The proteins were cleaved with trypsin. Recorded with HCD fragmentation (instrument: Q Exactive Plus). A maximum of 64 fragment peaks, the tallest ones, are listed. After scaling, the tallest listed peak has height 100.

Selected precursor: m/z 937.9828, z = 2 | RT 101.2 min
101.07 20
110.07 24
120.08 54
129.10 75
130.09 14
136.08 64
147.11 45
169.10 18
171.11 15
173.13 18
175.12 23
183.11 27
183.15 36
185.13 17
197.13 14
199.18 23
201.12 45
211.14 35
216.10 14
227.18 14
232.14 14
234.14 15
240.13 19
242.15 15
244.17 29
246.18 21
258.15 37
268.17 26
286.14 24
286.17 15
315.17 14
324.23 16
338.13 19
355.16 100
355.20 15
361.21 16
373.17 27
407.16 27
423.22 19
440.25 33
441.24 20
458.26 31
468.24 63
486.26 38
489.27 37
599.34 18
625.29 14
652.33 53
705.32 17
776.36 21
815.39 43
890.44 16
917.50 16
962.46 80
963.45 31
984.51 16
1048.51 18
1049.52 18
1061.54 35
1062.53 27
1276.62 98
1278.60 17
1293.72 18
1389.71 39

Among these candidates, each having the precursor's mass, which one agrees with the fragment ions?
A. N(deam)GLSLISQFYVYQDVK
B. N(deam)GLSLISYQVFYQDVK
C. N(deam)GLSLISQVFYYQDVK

Answer: C

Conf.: 98%
Annotated peaks:
101.07 immonium Q
120.08 immonium F
129.10 y1-H2O
130.09 y1-NH3
136.08 immonium Y
147.11 y1
171.11 internal GL
173.13 internal LS-CO
183.11 internal LS-H2O
199.18 internal LI-CO
201.12 internal LS
216.10 internal SQ
227.18 internal LI
246.18 y2
258.15 a3
286.14 b3
315.17 internal SQV
355.16 b4-H2O
361.21 y3
373.17 b4
407.16 internal YQD
458.26 a5
468.24 b5-H2O
486.26 b5
489.27 y4
599.34 b6
652.33 y5
815.39 y6
962.46 y7
1061.54 y8
1276.62 y10
1389.71 y11